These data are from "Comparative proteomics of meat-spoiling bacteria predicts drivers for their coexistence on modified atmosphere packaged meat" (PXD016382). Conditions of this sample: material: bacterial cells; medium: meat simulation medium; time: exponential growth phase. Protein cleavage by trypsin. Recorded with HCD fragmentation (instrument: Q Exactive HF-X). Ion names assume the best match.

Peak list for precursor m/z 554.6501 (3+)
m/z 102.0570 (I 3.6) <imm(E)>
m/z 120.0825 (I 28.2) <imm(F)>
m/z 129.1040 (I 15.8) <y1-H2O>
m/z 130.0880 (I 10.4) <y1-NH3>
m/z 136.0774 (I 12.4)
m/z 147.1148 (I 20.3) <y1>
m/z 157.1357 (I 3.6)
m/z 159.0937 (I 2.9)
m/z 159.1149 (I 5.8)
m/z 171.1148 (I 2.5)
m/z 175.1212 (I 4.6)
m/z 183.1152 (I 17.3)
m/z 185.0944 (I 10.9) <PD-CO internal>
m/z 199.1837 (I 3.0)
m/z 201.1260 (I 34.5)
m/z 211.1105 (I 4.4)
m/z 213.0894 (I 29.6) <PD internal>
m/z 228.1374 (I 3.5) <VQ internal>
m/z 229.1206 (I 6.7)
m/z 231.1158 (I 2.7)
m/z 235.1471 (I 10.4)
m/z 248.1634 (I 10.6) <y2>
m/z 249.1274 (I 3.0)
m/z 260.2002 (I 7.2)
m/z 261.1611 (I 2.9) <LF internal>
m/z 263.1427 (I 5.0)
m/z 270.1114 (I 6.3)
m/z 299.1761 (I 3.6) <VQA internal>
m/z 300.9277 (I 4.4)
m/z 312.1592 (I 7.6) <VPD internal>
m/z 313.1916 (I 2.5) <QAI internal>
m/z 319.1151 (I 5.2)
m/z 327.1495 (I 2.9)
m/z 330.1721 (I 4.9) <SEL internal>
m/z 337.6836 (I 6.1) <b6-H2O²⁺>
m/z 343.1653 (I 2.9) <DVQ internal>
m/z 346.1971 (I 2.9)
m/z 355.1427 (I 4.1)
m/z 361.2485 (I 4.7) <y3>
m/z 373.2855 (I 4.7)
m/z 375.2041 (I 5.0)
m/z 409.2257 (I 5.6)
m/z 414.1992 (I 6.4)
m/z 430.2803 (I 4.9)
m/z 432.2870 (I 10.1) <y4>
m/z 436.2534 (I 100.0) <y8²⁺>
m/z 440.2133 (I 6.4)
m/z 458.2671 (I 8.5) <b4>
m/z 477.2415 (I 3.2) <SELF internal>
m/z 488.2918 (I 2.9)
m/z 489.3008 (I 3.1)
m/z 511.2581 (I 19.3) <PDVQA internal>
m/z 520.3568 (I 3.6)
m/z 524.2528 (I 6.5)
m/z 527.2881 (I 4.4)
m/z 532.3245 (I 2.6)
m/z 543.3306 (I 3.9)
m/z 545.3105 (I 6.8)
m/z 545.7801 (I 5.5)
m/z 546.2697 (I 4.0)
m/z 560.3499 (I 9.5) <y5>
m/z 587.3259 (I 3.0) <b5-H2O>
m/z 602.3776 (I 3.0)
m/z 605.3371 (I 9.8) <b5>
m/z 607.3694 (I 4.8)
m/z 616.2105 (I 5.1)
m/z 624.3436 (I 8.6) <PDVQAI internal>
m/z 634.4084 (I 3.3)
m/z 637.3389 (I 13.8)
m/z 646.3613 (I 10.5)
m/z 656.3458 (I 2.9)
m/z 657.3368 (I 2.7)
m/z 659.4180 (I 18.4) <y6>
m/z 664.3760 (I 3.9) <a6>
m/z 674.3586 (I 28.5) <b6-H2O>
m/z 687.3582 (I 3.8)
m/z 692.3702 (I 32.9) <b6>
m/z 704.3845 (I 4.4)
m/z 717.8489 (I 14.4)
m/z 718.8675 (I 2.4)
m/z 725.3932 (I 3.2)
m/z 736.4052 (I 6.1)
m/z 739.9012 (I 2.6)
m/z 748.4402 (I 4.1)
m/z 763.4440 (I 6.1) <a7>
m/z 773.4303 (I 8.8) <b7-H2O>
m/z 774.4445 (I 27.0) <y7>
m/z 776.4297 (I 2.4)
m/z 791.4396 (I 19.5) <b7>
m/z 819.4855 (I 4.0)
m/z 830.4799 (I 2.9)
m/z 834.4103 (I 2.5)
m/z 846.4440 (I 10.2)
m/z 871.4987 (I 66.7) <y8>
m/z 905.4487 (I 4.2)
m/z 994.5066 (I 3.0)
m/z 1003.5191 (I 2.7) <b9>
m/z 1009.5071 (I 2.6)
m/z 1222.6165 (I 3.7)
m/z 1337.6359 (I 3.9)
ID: KSELFSVPDVQAITK (prob. 0.99)
Modifications: none
Monoisotopic mass: 1660.9036 Da
Precursor error: +15.0 ppm
Explained intensity: 61%
Bond coverage: 11 of 14
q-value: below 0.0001
Observed mass: 1660.928 Da